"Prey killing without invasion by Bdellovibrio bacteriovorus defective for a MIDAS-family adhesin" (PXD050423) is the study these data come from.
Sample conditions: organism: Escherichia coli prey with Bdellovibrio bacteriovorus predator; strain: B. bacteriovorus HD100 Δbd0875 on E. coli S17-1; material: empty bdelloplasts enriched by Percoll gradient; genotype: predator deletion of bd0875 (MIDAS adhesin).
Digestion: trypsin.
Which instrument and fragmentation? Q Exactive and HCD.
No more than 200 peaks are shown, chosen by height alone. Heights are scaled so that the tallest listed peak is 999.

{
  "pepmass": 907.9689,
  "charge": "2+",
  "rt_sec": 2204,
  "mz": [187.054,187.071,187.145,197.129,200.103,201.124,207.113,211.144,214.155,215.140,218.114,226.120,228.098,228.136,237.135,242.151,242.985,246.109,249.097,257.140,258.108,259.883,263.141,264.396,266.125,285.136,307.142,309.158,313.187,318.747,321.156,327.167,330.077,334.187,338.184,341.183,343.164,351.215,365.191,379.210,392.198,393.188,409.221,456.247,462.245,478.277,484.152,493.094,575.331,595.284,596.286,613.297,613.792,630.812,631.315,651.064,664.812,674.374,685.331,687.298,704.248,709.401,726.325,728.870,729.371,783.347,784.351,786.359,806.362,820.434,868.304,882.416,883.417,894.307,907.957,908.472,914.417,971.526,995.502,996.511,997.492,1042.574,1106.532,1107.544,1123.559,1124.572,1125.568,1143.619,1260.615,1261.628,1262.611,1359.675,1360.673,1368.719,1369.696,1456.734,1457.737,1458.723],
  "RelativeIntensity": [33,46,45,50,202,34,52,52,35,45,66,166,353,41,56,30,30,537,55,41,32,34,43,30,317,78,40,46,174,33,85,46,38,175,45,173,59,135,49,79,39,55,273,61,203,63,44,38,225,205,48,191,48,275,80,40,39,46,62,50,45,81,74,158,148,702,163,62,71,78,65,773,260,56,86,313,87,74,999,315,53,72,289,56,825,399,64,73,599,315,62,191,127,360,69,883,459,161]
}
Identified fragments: 338.184 [y2 +YR] | 409.221 [y3 +A] | 595.284 [y5 +GE] | 726.325 [y6 +M] | 783.347 [y7 +G] | 882.416 [y8 +V] | 995.502 [y9 +I] | 1123.559 [y10 +Q] | 1260.615 [y11 +H] | 630.812 [y11^2] | 1359.675 [y12 +V] | 1456.734 [y13 +P] | 728.870 [y13^2] | 246.109 [b3 +SGT] | 456.247 [b5 +LP] | 820.434 [b8 +VHQ] | 321.156 [y2-NH3] | 392.198 [y3-NH3] | 1106.532 [y10-NH3] | 228.098 [b3-H2O] | 341.183 [b4-H2O] | 218.114 [a3] | 187.071 [GE internal] | 187.145 [TL-CO internal] | 197.129 [PV internal] | 211.144 [LP internal] | 214.155 [QI-CO internal] | 215.140 [TL internal] | 237.135 [VH internal] | 242.151 [QI internal] | 258.108 [GEA internal] | 266.125 [HQ internal] | 334.187 [PVH internal] | 365.191 [VHQ internal] | 379.210 [HQI internal] | 462.245 [PVHQ internal] | 478.277 [VHQI internal] | 575.331 [PVHQI internal] | 596.286 [y5 isotope] | 631.315 [y11^2 isotope] | 729.371 [y13^2 isotope] | 784.351 [y7 isotope] | 883.417 [y8 isotope] | 996.511 [y9 isotope] | 1107.544 [y10-NH3 isotope] | 1124.572 [y10 isotope] | 1125.568 [y10 2nd isotope] | 1261.628 [y11 isotope] | 1360.673 [y12 isotope] | 1457.737 [y13 isotope]
Call: SGTLPVHQIVGMGEAYR, probability 0.99
Elemental formula: C79H127N23O24S
Theoretical neutral mass: 1813.9145 Da
Intensity explained: 75%
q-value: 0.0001
Stretches of unproven order: S1-T3, G13-E14, Y16-R17